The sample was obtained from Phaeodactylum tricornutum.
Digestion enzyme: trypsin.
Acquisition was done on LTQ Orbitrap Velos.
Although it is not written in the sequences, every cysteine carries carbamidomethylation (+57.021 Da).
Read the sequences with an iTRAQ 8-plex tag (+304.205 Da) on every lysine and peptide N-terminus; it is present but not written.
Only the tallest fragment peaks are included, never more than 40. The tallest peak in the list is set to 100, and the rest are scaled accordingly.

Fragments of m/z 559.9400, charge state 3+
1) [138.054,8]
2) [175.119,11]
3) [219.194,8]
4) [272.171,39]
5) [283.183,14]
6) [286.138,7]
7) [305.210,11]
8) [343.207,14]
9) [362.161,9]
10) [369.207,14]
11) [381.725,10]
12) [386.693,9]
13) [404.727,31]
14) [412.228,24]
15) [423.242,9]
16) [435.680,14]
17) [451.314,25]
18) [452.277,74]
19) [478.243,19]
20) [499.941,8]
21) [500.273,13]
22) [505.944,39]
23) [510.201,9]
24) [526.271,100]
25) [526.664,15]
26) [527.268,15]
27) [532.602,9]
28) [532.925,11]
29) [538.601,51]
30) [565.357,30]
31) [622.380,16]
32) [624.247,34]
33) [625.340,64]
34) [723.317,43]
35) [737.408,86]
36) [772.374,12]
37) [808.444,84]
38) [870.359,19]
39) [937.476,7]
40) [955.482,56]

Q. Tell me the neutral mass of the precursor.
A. 1676.798 Da = 3 × (m/z − 1.00728).

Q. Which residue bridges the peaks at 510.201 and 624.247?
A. The gap comes to 114.046. The residue that fits is asparagine (N), residue mass 114.043.

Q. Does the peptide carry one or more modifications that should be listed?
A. Yes, specifically oxidation on M6 and phosphorylation on S9.

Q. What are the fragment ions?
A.
175.119	y_1
272.171	y_2
343.207	y_3
510.201	y_4
624.247	y_5
723.317	y_6
362.161	y_6(2+)
870.359	y_7
435.680	y_7(2+)
452.277	b_1
565.357	b_2
622.380	b_3
737.408	b_4
808.444	b_5
955.482	b_6
412.228	y_4-H3PO4
526.271	y_5-H3PO4
625.340	y_6-H3PO4
772.374	y_7-H3PO4
386.693	y_7-H3PO4(2+)
937.476	b_6-H2O
527.268	parent-H3PO4(3+)
538.601	parent-CH4SO(3+)
286.138	internal-LGD
305.210	whole tag

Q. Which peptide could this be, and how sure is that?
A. FLGDAM(+15.99)VNS(+79.97)APR (prob. 99%)

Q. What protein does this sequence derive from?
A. Uncharacterized protein (PHATRDRAFT_40174, B7GAP2), residues 767 to 778.

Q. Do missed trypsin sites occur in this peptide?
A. It has none.

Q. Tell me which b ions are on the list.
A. b1, b2, b3, b4, b5 and b6.